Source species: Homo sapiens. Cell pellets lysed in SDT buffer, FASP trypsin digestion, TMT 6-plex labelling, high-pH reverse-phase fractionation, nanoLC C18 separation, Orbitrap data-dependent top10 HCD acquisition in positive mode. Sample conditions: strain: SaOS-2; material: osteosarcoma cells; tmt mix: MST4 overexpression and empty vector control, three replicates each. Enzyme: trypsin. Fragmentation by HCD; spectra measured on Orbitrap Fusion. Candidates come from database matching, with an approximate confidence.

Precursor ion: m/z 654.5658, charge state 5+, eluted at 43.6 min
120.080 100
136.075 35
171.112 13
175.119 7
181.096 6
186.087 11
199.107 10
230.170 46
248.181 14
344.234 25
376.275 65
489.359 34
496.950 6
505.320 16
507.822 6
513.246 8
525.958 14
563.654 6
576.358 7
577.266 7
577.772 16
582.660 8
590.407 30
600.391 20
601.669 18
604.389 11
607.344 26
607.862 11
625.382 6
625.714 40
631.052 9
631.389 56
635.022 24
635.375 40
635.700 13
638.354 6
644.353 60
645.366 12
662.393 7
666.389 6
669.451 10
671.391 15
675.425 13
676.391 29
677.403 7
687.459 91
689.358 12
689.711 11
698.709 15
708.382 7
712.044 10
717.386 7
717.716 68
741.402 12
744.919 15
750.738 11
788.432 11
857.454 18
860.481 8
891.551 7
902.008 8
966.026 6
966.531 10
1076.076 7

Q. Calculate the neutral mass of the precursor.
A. The value is 3267.793 Da, the product of (m/z − 1.00728) and 5.

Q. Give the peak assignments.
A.
m/z 376.275: y1
m/z 489.359: y2
m/z 590.407: y3
m/z 687.459: y4
m/z 344.234: y4^2+
m/z 891.551: y6
m/z 671.391: b5
m/z 857.454: b7
m/z 607.862: b8^2+
m/z 676.391: b9^2+
m/z 744.919: b10^2+
m/z 496.950: b10^3+
m/z 788.432: b11^2+
m/z 525.958: b11^3+
m/z 563.654: b12^3+
m/z 582.660: b13^3+
m/z 601.669: b14^3+
m/z 966.026: b15^2+
m/z 644.353: b15^3+
m/z 698.709: b16^3+
m/z 1076.076: b17^2+
m/z 717.716: b17^3+
m/z 750.738: b18^3+
m/z 669.451: y4-H2O
m/z 171.112: internal-AV
m/z 181.096: internal-PT-H2O
m/z 186.087: internal-GQ
m/z 199.107: internal-PT
m/z 120.080: imm. F
m/z 136.075: imm. Y
m/z 230.170: intact tag
m/z 966.531: b15^2+ isotope

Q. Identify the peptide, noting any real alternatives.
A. [TMT6plex]-VGAVDADK[TMT6plex]HHSLGGQYGVQGFPTIK[TMT6plex] - 99%

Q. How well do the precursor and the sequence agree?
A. The error is -1.4 ppm, given a calculated m/z of 654.5667.